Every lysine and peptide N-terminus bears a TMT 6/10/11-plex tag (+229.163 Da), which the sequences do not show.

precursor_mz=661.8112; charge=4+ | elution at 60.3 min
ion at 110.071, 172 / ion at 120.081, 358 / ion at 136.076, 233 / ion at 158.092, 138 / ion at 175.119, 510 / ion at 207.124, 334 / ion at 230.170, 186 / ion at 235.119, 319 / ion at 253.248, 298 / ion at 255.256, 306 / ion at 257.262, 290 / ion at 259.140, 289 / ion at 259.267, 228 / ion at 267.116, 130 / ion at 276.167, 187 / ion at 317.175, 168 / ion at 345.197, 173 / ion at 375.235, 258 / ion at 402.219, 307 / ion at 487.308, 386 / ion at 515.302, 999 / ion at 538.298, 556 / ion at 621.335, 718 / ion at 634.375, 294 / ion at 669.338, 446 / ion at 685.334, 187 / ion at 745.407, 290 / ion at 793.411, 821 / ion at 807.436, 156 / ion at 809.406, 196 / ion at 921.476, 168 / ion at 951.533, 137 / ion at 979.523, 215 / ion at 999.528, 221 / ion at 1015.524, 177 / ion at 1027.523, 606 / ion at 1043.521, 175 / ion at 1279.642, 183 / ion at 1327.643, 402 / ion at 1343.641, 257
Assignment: DGIFM[Oxidation]PHWNM[Oxidation]NANSVMYVTR
Estimated confidence: tentative
Competing matches: DGIFMPHWNM[Oxidation]NANSVM[Oxidation]YVTR (tentative); DGIFM[Oxidation]PHWNMNANSVM[Oxidation]YVTR (speculative)
Positional isomers that this scan does not fully resolve.
Protein match: Cupin type-1 domain-containing protein (KIW84_032049, A0A9D4XTC5); Taxon: Pisum sativum; Measured neutral mass: 2643.216 Da
Fragment matches (first sequence): 110.071 [imm H], 120.081 [imm F], 136.076 [imm Y], 158.092 [y1-NH3], 175.119 [y1], 207.124 [int PH-CO], 230.170 [whole tag], 235.119 [int PH], 259.140 [y2-NH3], 276.167 [y2], 345.197 [b1], 375.235 [y3], 402.219 [b2], 487.308 [a3], 515.302 [b3], 538.298 [y4], 669.338 [y5], 745.407 [b5-CH4SO], 809.406 [b5], 979.523 [b7-CH4SO], 1015.524 [a7], 1043.521 [b7], 1279.642 [b9-CH4SO], 1343.641 [b9]

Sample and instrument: The sample material stems from Lathyrus oleraceus subsp. oleraceus. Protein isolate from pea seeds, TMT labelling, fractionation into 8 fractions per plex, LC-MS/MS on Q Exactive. Recorded for this sample: material: seed protein isolate. Proteins were proteolysed with trypsin. Measurements were performed with Q Exactive as the instrument.